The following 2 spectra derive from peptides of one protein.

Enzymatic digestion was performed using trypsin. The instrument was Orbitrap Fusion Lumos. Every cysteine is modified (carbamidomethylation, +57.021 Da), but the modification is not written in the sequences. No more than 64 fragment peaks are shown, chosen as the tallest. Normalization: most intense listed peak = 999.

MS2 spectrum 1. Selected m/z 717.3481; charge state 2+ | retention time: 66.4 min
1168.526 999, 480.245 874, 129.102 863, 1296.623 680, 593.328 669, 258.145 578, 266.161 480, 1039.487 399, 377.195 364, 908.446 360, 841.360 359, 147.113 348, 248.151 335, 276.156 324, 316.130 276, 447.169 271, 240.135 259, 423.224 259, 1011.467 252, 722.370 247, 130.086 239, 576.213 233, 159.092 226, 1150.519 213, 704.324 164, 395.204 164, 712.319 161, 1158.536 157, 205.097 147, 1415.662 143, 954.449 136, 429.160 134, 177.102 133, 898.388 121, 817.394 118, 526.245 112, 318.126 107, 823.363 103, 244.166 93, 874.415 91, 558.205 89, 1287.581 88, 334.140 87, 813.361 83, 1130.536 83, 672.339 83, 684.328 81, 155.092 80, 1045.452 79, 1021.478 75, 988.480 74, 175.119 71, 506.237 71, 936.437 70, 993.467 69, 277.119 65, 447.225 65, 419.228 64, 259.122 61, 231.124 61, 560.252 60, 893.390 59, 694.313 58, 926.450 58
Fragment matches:
  147.113 y1
  276.156 y2
  423.224 y3
  480.245 y4
  593.328 y5
  722.370 y6
  908.446 y7
  1039.487 y8
  1168.526 y9
  1296.623 y10
  266.161 b2
  395.204 b3
  526.245 b4
  712.319 b5
  841.360 b6
  954.449 b7
  1011.467 b8
  506.237 b8^2
  1158.536 b9
  1287.581 b10
  129.102 y1-H2O
  130.086 y1-NH3
  258.145 y2-H2O
  1021.478 y8-H2O
  1150.519 y9-H2O
  248.151 b2-H2O
  377.195 b3-H2O
  694.313 b5-H2O
  823.363 b6-H2O
  936.437 b7-H2O
  993.467 b8-H2O
  684.328 a5
  926.450 a7
  1130.536 a9
  177.102 int(GF-CO)
  205.097 int(GF)
  277.119 int(FE)
  316.130 int(WE)
  318.126 int(MW)
  334.140 int(GFE)
  429.160 int(EMW-H2O)
  447.169 int(EMW)
  447.225 int(EIGF)
  560.252 int(MWEI)
  576.213 int(EMWE)
  159.092 immonium W
Proposed sequence: HKEMWEIGFEK (secure)

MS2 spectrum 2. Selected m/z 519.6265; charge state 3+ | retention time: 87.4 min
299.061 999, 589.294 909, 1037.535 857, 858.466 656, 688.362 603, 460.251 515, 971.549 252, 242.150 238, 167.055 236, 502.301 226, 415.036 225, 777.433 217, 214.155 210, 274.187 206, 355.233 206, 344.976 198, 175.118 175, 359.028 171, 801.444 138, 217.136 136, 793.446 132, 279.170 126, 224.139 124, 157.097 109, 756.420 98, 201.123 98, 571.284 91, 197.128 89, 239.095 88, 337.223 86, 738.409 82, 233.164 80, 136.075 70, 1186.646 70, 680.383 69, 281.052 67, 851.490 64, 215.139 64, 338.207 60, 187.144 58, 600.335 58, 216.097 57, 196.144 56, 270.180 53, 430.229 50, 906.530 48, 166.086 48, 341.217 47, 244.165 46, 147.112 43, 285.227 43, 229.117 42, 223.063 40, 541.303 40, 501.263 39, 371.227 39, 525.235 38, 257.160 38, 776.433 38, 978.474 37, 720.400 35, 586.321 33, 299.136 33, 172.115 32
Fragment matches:
  175.118 y1
  274.187 y2
  460.251 y4
  589.294 y5
  688.362 y6
  801.444 y7
  858.466 y8
  971.549 y9
  1186.646 y11
  157.097 b2
  270.180 b3
  371.227 b4
  586.321 b6
  756.420 b8
  257.160 y2-NH3
  571.284 y5-H2O
  541.303 y10-H2O^2
  738.409 b8-H2O
  851.490 b9-H2O
  187.144 int(LT-CO)
  197.128 int(LT-H2O)
  201.123 int(VE-CO)
  214.155 int(QL-CO)
  215.139 int(LT)
  216.097 int(SQ)
  229.117 int(VE)
  242.150 int(QL)
  430.229 int(LTSQ)
Proposed sequence: GVLTSQLGLVEGEVR (secure)

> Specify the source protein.
Cytosol aminopeptidase (g.14109, A0A1B6FE83, Cuerna arida).

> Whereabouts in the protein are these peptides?
GVLTSQLGLVEGEVR (75-89), HKEMWEIGFEK (195-205).

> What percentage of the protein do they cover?
They account for 26 of the protein's 533 residues (5%).